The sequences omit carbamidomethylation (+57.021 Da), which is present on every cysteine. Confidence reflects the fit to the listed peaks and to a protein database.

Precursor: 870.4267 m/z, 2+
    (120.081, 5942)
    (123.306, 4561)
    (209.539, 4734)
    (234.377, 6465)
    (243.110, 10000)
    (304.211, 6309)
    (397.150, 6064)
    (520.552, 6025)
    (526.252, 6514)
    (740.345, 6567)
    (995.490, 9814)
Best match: AGNFQNIQEVLTM(+15.99)MK (prob. 35%) / AGNFQNIQEVLTMM(+15.99)K (prob. 25%)
Observed mass: 1738.839 Da
Annotated peaks (first sequence):
* 120.081 = imm(F)
* 243.110 = b3
* 995.490 = y8

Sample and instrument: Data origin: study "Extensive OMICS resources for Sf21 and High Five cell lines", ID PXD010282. Species in the dataset: Spodoptera frugiperda and Trichoplusia ni. The proteins underwent trypsin digestion. Multiply charged fragments may be listed at their singly charged m/z, since the data were charge-deconvoluted.